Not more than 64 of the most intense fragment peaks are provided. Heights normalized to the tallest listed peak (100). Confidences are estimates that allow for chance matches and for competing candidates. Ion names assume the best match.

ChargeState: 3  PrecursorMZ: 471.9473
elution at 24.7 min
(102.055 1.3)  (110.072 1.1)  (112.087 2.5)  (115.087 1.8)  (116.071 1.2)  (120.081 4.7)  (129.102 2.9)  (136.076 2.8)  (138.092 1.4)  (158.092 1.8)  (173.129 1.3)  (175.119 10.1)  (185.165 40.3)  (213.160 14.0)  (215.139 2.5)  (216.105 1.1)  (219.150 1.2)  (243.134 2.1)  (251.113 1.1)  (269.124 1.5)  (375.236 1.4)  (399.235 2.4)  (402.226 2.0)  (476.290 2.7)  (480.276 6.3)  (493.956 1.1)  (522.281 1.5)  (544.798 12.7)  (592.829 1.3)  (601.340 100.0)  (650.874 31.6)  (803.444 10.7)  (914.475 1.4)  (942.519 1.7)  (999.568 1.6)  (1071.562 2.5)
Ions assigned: {"imm R-NH3": 112.087, "y1-NH3": 158.092, "y1": 175.119, "a2": 185.165, "b2": 213.160, "LT internal": 215.139, "y10²⁺": 544.798, "y11-NH3²⁺": 592.829, "y11²⁺": 601.340, "y12²⁺": 650.874, "y10-NH3": 1071.562}
Match: IVLGGLTAKQ(deam)WAR (fair, 65%) / other (speculative, 35%)

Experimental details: Conditions of this sample: method: data-dependent acquisition. Protein cleavage by trypsin. Fragmented by HCD.